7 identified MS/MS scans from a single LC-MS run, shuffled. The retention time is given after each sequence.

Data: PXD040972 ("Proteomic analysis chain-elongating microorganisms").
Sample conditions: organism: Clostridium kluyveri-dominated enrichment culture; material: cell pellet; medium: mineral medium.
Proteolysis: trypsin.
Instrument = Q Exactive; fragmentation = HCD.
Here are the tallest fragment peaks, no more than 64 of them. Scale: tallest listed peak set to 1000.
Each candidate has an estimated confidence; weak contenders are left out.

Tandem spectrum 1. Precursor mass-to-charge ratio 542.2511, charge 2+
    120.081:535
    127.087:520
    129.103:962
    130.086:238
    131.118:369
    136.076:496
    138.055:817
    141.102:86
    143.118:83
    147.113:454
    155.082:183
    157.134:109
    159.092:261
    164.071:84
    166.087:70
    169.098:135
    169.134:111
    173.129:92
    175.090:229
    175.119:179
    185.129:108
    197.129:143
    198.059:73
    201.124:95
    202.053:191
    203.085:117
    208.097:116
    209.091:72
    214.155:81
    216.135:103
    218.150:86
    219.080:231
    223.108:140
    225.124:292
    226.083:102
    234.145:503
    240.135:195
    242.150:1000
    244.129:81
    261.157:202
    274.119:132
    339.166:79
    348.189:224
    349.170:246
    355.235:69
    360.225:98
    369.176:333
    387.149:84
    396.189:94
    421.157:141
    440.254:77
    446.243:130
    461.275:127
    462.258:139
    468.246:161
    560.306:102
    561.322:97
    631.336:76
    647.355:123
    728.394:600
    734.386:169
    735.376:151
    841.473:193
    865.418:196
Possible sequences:
1) AM(+15.99)MSWINSK - 0.98
Peak identities: y1 (147.11), y2 (234.15), y3 (348.19), y4 (461.28), y5 (647.36), y6 (734.39), y7 (865.42), b2 (219.08), y1-H2O (129.10), y1-NH3 (130.09), y2-H2O (216.14), b2-CH4SO (155.08), W immonium (159.09)
RT: 47.3 min

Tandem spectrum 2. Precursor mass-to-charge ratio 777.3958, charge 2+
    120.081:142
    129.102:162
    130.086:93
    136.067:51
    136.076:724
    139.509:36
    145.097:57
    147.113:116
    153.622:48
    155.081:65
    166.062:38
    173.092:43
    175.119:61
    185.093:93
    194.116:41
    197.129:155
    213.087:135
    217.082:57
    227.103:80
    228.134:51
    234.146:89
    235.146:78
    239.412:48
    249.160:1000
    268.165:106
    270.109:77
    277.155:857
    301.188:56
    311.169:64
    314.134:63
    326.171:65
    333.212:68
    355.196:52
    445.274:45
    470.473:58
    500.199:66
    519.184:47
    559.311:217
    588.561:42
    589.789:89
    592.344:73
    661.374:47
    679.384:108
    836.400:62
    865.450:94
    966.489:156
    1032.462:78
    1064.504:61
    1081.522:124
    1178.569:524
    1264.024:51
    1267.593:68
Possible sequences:
1) IYVPDTGESFAQVK - 0.99
Peak identities: y1 (147.11), y4 (445.27), y5 (592.34), y6 (679.38), y8 (865.45), y9 (966.49), y10 (1081.52), y11 (1178.57), y11++ (589.79), b2 (277.16), y1-H2O (129.10), y1-NH3 (130.09), y6-H2O (661.37), y10-NH3 (1064.50), a2 (249.16), internal-PD-CO (185.09), internal-VP (197.13), internal-PD (213.09), internal-DT (217.08), internal-QV (228.13), internal-PDT (314.13), internal-PDTGE (500.20), F immonium (120.08), Y immonium (136.08)
RT: 80.5 min

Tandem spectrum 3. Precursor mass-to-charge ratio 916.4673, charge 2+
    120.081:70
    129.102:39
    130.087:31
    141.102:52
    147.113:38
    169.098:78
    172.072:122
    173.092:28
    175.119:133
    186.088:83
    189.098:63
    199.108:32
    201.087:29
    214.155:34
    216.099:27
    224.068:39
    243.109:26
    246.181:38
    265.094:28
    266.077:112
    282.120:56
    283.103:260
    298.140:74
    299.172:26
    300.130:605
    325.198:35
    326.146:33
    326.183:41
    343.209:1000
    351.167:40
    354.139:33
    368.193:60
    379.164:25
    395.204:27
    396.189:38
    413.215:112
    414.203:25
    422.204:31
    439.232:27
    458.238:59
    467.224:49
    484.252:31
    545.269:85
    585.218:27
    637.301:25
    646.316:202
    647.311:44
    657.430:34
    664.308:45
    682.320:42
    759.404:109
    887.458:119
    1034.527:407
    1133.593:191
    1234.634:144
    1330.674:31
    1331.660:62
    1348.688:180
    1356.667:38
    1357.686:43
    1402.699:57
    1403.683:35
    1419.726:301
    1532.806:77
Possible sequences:
1) NGQIANTVFQITSDPAR - 0.99
Peak identities: y1 (175.12), y3 (343.21), y4 (458.24), y5 (545.27), y6 (646.32), y7 (759.40), y8 (887.46), y9 (1034.53), y10 (1133.59), y11 (1234.63), y12 (1348.69), y13 (1419.73), y14 (1532.81), b2 (172.07), b3 (300.13), b4 (413.22), b5 (484.25), y3-H2O (325.20), y3-NH3 (326.18), y12-H2O (1330.67), y12-NH3 (1331.66), y13-NH3 (1402.70), b3-H2O (282.12), b3-NH3 (283.10), b4-H2O (395.20), b4-NH3 (396.19), b5-NH3 (467.22), b7-NH3 (682.32), b13-NH3 (1357.69), internal-PA-CO (141.10), internal-PA (169.10), internal-GQ (186.09), internal-NT (216.10), internal-GQI (299.17), F immonium (120.08)
RT: 91.4 min

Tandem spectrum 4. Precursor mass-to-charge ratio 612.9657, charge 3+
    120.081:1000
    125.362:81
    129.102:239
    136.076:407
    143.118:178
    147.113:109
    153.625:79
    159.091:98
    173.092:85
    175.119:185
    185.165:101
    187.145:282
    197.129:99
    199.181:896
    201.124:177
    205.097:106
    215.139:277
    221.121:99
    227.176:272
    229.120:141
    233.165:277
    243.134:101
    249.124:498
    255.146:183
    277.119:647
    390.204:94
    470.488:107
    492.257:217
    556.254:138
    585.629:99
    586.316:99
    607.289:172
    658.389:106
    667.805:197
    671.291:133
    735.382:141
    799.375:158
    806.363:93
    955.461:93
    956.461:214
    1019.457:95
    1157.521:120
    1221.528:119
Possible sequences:
1) LLFELSDGYKDFM(+15.99)SR - 0.99
Peak identities: y1 (175.12), y3++ (205.10), y4 (556.25), y5 (671.29), y6 (799.38), y8 (1019.46), y10 (1221.53), y11++ (667.81), b2 (227.18), y4-CH4SO (492.26), y6-CH4SO (735.38), y8-CH4SO (955.46), y10-CH4SO (1157.52), a2 (199.18), precursor-NH3+++ (607.29), internal-LS (201.12), internal-EL-CO (215.14), internal-EL (243.13), internal-FE-CO (249.12), internal-FE (277.12), internal-LFE (390.20), F immonium (120.08), Y immonium (136.08)
RT: 101.4 min

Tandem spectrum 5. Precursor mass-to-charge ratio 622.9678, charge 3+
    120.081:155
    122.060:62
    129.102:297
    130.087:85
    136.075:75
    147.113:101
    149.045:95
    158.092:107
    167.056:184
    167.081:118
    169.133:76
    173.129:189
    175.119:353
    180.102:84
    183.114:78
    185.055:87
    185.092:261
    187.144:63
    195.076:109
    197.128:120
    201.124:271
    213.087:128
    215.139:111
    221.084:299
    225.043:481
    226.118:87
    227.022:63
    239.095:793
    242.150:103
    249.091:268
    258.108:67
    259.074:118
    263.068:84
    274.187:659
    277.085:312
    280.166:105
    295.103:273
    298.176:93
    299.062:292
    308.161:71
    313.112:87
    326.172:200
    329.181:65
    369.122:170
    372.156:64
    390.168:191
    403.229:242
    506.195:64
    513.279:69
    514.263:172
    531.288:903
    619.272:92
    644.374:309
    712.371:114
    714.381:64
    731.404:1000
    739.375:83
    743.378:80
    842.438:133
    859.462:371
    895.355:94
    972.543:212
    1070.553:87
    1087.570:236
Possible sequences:
1) M(+15.99)EIM(+15.99)DKDLQSIQEVR - 0.99
Peak identities: y1 (175.12), y2 (274.19), y3 (403.23), y4 (531.29), y5 (644.37), y6 (731.40), y7 (859.46), y8 (972.54), y9 (1087.57), y12++ (739.38), b2 (277.09), b3 (390.17), b7 (895.36), y1-NH3 (158.09), y4-H2O (513.28), y4-NH3 (514.26), y6-NH3 (714.38), y7-NH3 (842.44), y9-NH3 (1070.55), b2-CH4SO (213.09), b2-H2O (259.07), b3-CH4SO (326.17), b3-H2O (372.16), a2 (249.09), internal-SI-CO (173.13), internal-SI-H2O (183.11), internal-SI (201.12), internal-LQ (242.15), internal-QE (258.11), internal-M(+15.99)D (263.07), internal-LQS (329.18)
RT: 59.3 min

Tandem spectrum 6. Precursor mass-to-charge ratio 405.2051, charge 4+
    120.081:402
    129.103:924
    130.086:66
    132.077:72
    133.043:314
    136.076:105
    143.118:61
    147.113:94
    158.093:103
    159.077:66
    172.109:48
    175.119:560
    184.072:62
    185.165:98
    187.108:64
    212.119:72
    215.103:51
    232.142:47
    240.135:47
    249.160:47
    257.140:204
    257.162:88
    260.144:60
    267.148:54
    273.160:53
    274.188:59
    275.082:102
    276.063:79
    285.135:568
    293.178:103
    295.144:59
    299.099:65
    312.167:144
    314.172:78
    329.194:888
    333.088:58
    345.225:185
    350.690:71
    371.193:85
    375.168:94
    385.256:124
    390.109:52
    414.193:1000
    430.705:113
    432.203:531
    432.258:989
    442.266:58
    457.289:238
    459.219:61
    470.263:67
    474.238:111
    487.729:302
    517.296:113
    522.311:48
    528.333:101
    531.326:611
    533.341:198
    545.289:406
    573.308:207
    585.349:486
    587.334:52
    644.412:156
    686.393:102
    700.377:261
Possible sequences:
1) HFFLVGGC(+57.02)DGAKPGR - 0.99
Peak identities: y1 (175.12), y2 (232.14), y3 (329.19), y4 (457.29), y6 (585.35), y6++ (293.18), y7 (700.38), y7++ (350.69), y8++ (430.71), y9++ (459.22), y10++ (487.73), b2 (285.14), b3 (432.20), b4 (545.29), y1-NH3 (158.09), y3-NH3 (312.17), b3-H2O (414.19), a2 (257.14), a4 (517.30), internal-GAK (257.16), internal-FF-CO (267.15), internal-GGC(+57.02) (275.08), internal-C(+57.02)D (276.06), internal-FF (295.14), internal-GC(+57.02)D (333.09), internal-GGC(+57.02)D (390.11), F immonium (120.08), C(cam) immonium (133.04)
RT: 48.3 min

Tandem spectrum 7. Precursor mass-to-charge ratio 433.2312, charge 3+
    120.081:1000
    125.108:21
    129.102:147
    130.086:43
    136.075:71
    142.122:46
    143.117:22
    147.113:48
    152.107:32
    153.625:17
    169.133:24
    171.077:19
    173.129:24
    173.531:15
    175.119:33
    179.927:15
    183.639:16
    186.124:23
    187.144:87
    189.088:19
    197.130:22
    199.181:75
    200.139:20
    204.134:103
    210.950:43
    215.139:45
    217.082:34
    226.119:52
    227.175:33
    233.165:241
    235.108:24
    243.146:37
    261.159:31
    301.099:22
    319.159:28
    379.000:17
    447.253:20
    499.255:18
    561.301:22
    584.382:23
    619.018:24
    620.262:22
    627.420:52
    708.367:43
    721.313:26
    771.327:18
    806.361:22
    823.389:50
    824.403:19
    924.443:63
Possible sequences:
1) FLLTDFNKDGK - 0.99
Peak identities: y1 (147.11), y2 (204.13), y3 (319.16), y4 (447.25), y5 (561.30), y6 (708.37), y7 (823.39), y8 (924.44), b2 (261.16), y1-H2O (129.10), y1-NH3 (130.09), y2-H2O (186.12), y7-NH3 (806.36), b2-H2O (243.15), a2 (233.17), internal-LT-CO (187.14), internal-TD-CO (189.09), internal-LT-H2O (197.13), internal-LL-CO (199.18), internal-LT (215.14), internal-TD (217.08), internal-LL (227.18), F immonium (120.08)
RT: 67.8 min